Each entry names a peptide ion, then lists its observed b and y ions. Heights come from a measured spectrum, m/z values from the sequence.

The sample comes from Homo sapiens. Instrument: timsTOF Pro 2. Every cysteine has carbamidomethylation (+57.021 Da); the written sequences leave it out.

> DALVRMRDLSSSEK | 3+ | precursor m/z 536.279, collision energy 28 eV
276.155; 31 y2
399.224; 28 b4
479.250; 40 b8^2+
537.251; 37 y5
555.325; 40 b5
579.308; 23 b10^2+
622.824; 32 b11^2+
650.336; 21 y6
666.340; 4 b12^2+
730.862; 100 b13^2+
765.362; 30 y7

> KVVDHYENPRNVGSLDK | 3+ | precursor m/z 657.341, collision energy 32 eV
327.239; 58 b3
375.224; 59 y3
442.266; 72 b4
519.277; 50 y5
550.296; 76 y10^2+
579.325; 61 b5
614.818; 93 y11^2+
696.349; 74 y12^2+
764.879; 52 y13^2+
822.392; 68 y14^2+
854.942; 54 b15^2+
871.431; 68 b7
871.926; 55 y15^2+
912.455; 65 b16^2+
921.461; 53 y16^2+
985.474; 53 b8
985.543; 100 y9

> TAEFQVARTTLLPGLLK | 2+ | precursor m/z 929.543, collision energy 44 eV
260.197; 2 y2
373.281; 17 y3
430.302; 26 y4
449.203; 15 b4
527.355; 100 y5
577.262; 15 b5
640.439; 14 y6
747.367; 14 b7
753.523; 12 y7
854.571; 23 y8
903.468; 13 b8
955.619; 17 y9
1105.564; 12 b10
1182.757; 22 y11
1218.648; 28 b11
1331.732; 28 b12
1409.884; 12 y13
1485.806; 16 b14
1556.952; 17 y14
1598.890; 15 b15

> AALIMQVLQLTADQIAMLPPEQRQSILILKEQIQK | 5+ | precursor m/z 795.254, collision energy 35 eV
256.166; 88 b3
275.171; 98 y2
628.349; 94 b6
645.357; 70 y5
727.417; 94 b7
773.452; 67 y6
840.501; 49 b8
968.560; 55 b9
976.070; 75 y16^2+
1024.597; 100 y17^2+
1081.139; 90 y18^2+
1081.644; 30 b10
1112.704; 35 y9
1146.659; 57 y19^2+
1182.178; 58 y20^2+
1182.692; 47 b11
1238.720; 55 y21^2+
1302.749; 82 y22^2+
1360.262; 76 y23^2+
1368.755; 77 b13

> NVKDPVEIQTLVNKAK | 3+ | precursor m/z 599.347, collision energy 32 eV
218.150; 8 y2
342.214; 30 b3
391.706; 34 b7^2+
448.248; 12 b8^2+
457.241; 20 b4
460.288; 34 y4
507.819; 22 y9^2+
554.293; 27 b5
559.356; 69 y5
562.801; 38 b10^2+
653.362; 22 b6
670.401; 34 y12^2+
672.440; 82 y6
727.914; 38 y13^2+
773.488; 100 y7
782.404; 43 b7
789.946; 27 b14^2+
791.962; 42 y14^2+
825.465; 24 b15^2+
895.488; 26 b8
901.547; 47 y8
1014.631; 21 y9
1143.673; 16 y10

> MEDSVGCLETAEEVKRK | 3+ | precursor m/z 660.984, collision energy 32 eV
261.090; 61 b2
265.692; 73 y4^2+
376.117; 79 b3
431.309; 37 y3
463.149; 56 b4
480.777; 52 y8^2+
530.377; 33 y4
562.218; 35 b5
601.841; 65 y10^2+
619.239; 53 b6
659.420; 48 y5
681.856; 34 y11^2+
710.367; 75 y12^2+
759.901; 50 y13^2+
779.270; 45 b7
788.462; 71 y6
803.417; 100 y14^2+
859.500; 44 y7
860.930; 93 y15^2+
892.354; 5 b8
925.452; 80 y16^2+
960.547; 17 y8
1089.590; 25 y9
1202.674; 34 y10
1362.705; 37 y11

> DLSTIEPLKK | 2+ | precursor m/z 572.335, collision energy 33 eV
229.118; 14 b2
275.208; 24 y2
316.150; 14 b3
485.345; 39 y4
614.387; 28 y5
727.471; 52 y6
828.519; 37 y7
915.551; 100 y8
997.556; 23 b9
1028.635; 17 y9

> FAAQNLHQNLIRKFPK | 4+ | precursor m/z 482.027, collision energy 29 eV
244.166; 84 y2
532.251; 72 b5
640.883; 100 y10^2+
675.430; 38 y5
697.425; 67 y11^2+
754.446; 97 y12^2+
788.514; 36 y6
818.476; 52 y13^2+
853.994; 96 y14^2+
1015.641; 9 y8
1143.700; 59 y9
1280.759; 53 y10